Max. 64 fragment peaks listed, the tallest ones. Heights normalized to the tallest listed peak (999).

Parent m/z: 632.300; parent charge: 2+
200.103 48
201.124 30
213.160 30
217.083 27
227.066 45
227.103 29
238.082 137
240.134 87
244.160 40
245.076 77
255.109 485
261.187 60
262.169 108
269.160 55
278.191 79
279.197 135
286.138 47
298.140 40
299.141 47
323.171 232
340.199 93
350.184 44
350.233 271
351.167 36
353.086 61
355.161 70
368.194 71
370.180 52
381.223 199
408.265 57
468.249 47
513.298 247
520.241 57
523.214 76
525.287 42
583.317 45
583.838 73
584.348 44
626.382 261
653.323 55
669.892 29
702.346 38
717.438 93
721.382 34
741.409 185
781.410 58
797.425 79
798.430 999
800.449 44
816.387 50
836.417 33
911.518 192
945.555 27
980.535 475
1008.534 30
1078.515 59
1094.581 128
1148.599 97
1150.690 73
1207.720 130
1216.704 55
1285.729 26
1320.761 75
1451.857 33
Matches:
1. ANS(ph)LGDLYAQK(+4) [0.99]
PTMs: phosphorylation on S3 and a SILAC label on K11 | Explained intensity: 60% | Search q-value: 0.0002 | Residues whose order the peaks leave open: A1-N2, Q10-K11
Identified fragments: 200.103 = internal-AQ; 255.109 = b3-H3PO4; 261.187 = y2-H2O; 262.169 = y2-NH3; 279.197 = y2; 286.138 = internal-LGD; 350.233 = y3; 353.086 = b3; 368.194 = b4-H3PO4; 513.298 = y4; 583.317 = parent-H3PO4++; 626.382 = y5; 653.323 = b7-H3PO4; 741.409 = y6; 781.410 = y7-NH3; 798.430 = y7; 816.387 = b8-H3PO4; 911.518 = y8; 980.535 = y9-H3PO4; 1078.515 = y9; 1094.581 = y10-H3PO4

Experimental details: The sample analysed here came from Homo sapiens. Proteolytic enzyme: trypsin. The mass spectrometer was Q Exactive HF-X. Where isotope peaks gave a fragment's charge, it was converted to its singly charged m/z.